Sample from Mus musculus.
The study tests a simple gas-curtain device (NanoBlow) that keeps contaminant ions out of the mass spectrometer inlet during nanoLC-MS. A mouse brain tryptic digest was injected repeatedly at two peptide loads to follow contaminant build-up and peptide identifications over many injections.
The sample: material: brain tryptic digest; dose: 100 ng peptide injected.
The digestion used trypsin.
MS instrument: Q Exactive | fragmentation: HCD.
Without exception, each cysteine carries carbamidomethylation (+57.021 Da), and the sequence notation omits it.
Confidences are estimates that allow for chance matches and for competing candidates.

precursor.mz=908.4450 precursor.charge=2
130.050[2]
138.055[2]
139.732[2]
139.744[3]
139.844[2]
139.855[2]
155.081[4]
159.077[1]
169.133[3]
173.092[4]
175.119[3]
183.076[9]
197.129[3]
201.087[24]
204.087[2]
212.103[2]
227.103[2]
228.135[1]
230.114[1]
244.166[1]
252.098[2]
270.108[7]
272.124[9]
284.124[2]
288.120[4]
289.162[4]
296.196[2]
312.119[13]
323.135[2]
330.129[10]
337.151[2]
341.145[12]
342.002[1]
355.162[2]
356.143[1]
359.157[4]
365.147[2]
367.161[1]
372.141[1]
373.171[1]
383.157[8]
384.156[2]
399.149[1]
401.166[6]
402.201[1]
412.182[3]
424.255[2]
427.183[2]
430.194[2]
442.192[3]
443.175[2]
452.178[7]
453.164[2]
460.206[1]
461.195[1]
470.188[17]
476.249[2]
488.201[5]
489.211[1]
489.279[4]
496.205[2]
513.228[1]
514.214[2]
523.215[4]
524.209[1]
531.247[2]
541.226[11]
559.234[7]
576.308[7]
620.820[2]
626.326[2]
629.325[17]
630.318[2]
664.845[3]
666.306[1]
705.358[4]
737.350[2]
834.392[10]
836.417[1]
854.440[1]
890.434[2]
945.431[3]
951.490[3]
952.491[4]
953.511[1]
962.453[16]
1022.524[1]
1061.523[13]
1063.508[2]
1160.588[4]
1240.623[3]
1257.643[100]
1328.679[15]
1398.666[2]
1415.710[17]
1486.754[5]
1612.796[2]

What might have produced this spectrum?
EAEASAPVVQEESSINR
Probability correct: 99%

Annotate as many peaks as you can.
175.119: y1, 289.162: y2, 489.279: y4, 576.308: y5, 705.358: y6, 834.392: y7, 962.453: y8, 1061.523: y9, 1160.588: y10, 1257.643: y11, 629.325: y11 2+, 1328.679: y12, 664.845: y12 2+, 1415.710: y13, 1486.754: y14, 201.087: b2, 330.129: b3, 401.166: b4, 488.201: b5, 559.234: b6, 945.431: y8-NH3, 1240.623: y11-NH3, 183.076: b2-H2O, 312.119: b3-H2O, 383.157: b4-H2O, 470.188: b5-H2O, 541.226: b6-H2O, 737.350: b8-H2O, 836.417: b9-H2O, 173.092: a2, 373.171: a4, 460.206: a5, 159.077: int. AS, 169.133: int. PV-CO, 197.129: int. PV, 212.103: int. ASA-H2O, 228.135: int. VQ, 230.114: int. ASA, 270.108: int. EAS-H2O, 272.124: int. AEA, 288.120: int. EAS, 296.196: int. PVV, 359.157: int. AEAS, 402.201: int. SSIN, 424.255: int. PVVQ

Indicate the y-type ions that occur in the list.
y1, y2, y4, y5, y6, y7, y8, y9, y10, y11, y12, y13 and y14.

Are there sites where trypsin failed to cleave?
Missed sites: 0.

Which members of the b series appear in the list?
b2, b3, b4, b5 and b6.